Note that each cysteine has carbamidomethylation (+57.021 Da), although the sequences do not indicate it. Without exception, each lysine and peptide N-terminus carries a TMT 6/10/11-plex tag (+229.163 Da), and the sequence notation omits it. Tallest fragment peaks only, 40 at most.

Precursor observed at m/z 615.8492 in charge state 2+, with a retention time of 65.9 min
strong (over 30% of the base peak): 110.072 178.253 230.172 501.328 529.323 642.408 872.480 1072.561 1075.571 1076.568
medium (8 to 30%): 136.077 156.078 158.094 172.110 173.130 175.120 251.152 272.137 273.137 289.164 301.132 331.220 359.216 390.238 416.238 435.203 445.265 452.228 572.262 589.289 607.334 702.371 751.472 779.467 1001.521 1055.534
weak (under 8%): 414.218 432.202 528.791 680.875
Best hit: EGLLHYGGR [0.99]
Modifications: only the fixed ones
Share of listed intensity explained: 69%
Bond coverage: 7 of 8
Protein: D-alanine--D-alanyl carrier protein ligase (dltA, B8FZF0)
Organism: Desulfitobacterium hafniense
Residues whose order the peaks leave open: none
Fragment matches:
ion	m/z
imm(H)	110.072
imm(Y)	136.077
y1-NH3	158.094
y1	175.120
intact tag	230.172
int LH	251.152
y3-NH3	272.137
int HY-CO	273.137
y3	289.164
int HY	301.132
a1	331.220
b1	359.216
b5++	390.238
int LHY	414.218
b2	416.238
y4-NH3	435.203
y4	452.228
a3	501.328
b8++	528.791
b3	529.323
y5-NH3	572.262
y5	589.289
prec-NH3++	607.334
b4	642.408
y6	702.371
a5	751.472
b5	779.467
y8	872.480

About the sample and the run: Material from Desulfitobacterium hafniense DCB-2 was analysed. The sample: strain: DCB-2; material: cells; extract: OFF-Gel peptide fraction; fraction: 10. The protease used was trypsin. For these measurements the instrument was Orbitrap Fusion Lumos and fragmentation was done by HCD.